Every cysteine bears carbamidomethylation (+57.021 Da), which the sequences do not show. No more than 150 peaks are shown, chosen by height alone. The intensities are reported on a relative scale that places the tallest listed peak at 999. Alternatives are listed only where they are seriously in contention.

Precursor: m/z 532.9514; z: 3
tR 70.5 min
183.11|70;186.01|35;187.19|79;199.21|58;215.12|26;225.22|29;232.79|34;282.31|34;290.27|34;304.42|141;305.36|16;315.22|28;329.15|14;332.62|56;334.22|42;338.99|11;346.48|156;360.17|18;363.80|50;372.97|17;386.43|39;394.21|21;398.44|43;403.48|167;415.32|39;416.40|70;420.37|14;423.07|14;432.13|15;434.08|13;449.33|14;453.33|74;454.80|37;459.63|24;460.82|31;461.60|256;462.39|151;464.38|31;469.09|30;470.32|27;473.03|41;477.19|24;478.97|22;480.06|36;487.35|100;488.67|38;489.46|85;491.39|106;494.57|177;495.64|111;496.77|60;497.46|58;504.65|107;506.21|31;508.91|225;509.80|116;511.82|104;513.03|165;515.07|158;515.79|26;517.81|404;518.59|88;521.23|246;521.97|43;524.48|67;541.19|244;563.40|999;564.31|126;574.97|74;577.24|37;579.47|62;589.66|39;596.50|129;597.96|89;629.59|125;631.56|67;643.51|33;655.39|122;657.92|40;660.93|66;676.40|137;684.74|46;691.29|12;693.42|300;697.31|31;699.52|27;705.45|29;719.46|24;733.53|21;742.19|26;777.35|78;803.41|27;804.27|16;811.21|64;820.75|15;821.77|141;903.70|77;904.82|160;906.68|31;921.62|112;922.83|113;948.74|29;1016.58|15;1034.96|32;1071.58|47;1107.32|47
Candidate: IVVHLEETICVER (0.99)
PTMs: only the fixed ones; Elemental formula: C69H117N19O22S; Theoretical neutral mass: 1595.8341 Da; Bonds covered: 7 of 12; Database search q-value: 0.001; Neutral mass: 1595.832 Da; Peptide ends: one end was not made by the enzyme
Fragment ions:
563.40,y(4)
517.81,b(9) 2+
461.60,b(8) 2+
508.91,b(9)-H2O 2+
403.48,y(3)
346.48,b(6) 2+
304.42,y(2)
676.40,y(5)
564.31,y(4) M+1
921.62,b(8)
597.96,b(10) 2+
574.97,y(9) 2+
643.51,y(10) 2+
906.68,y(7)

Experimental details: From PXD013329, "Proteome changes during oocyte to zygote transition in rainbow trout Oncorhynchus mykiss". Material from Oncorhynchus mykiss was analysed. Sample conditions: material: egg; extract: 1% SDS lysate, in-gel trypsin digest. Proteolytic enzyme: trypsin. Precursors were fragmented using CID; instrument: LTQ Orbitrap Elite. Expect fragment mass errors of up to 0.5 m/z.